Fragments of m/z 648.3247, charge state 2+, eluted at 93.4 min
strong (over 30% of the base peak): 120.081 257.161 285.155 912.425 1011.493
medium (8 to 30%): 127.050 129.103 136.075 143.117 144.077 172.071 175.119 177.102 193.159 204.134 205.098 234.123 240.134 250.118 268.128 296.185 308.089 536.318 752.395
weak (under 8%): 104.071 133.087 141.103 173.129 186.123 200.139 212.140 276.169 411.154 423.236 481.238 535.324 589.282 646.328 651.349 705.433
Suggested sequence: (+57.02)-NLVC(+57.02)TDLFTR
Match confidence: probable, 85%
Modifications: carbamidomethylation on the N-terminus and carbamidomethylation on C4
Calculated monoisotopic mass: 1294.6340 Da
Error: +0.7 ppm
Bond coverage: 9 of 9
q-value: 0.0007
From protein: Probable ATP-dependent RNA helicase DDX6 (DDX6, P26196)
Position in protein: 387-396
Organism: Homo sapiens
Observed mass: 1294.635 Da
Peak annotations:
mz,ion
120.081,F immonium
144.077,a1
172.071,b1
175.119,y1
257.161,a2
268.128,b2-17
276.169,y2
285.155,b2
423.236,y3
536.318,y4
651.349,y5
752.395,y6
912.425,y7
1011.493,y8

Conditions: Sample origin: Homo sapiens. Sample details: material: CD4+ T helper cells (TH0 culture); treatment: UV crosslinking; extract: oligo-dT RNA interactome capture eluate, RNase treated. Enzymatic digestion was performed using trypsin. MS2 spectra: HCD, acquired on Q Exactive HF.